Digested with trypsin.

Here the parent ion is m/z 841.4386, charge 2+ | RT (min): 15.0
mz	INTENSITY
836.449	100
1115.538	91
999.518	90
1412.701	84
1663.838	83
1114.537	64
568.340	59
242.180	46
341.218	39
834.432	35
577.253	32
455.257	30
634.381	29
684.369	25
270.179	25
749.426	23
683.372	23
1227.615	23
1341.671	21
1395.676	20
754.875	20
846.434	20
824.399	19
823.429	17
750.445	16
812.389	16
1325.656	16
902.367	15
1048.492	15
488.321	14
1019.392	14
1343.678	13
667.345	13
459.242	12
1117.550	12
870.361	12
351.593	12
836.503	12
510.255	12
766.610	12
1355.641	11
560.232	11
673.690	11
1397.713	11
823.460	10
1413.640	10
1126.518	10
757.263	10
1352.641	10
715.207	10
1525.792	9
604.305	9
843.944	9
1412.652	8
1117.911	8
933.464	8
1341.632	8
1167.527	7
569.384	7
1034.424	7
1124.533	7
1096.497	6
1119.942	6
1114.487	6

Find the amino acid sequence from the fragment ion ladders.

Precursor m/z 841.4386 at 2+ works out to 1680.863 Da neutral mass.

y series | from C-terminus | start H2O + H+ (19.018):
y 634.381: +615.363 = a gap (residues unknown)
y 749.426: +115.045 = D
y 836.449: +87.023 = S
y 999.518: +163.069 = Y
y 1114.537: +115.019 = D
y 1227.615: +113.078 = L/I
y 1341.671: +114.056 = N
y 1412.701: +71.030 = A
y 1525.792: +113.091 = L/I
Subtract the last y ion from the whole peptide (MH+): 156.08 = V with the terminal +57.02

b series, reading in from the N-terminus, initial value a proton (1.007):
b2 270.179: +269.172 = possibly L/I + R
b3 341.218: +71.039 = A
b4 455.257: +114.039 = N
b5 568.340: +113.083 = L/I
b6 683.372: +115.032 = D
b7 846.434: +163.062 = Y
b8 933.464: +87.030 = S
b9 1048.492: +115.028 = D
From the end of the b ladder to the whole peptide (MH+, less water): 615.37 = a gap (residues unknown)

Result: [Carbamidomethyl]-VLANLDYSD[615.363], incomplete where a mass is shown. I and L are not distinguished.

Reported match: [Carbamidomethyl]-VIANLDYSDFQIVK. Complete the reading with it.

Gap 615.363 -> FQIVK (615.374)
Total: 1680.872 Da calculated, 1680.863 Da from the precursor.

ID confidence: 90%
Peak assignments: 270.179: b(2)+; 341.218: b(3)+; 455.257: b(4)+; 568.340: b(5)+; 634.381: y(5)+; 683.372: b(6)+; 749.426: y(6)+; 754.875: y(13)-NH3++; 836.449: y(7)+; 846.434: b(7)+; 933.464: b(8)+; 999.518: y(8)+; 1048.492: b(9)+; 1114.537: y(9)+; 1227.615: y(10)+; 1341.671: y(11)+; 1395.676: y(12)-NH3+; 1412.701: y(12)+; 1525.792: y(13)+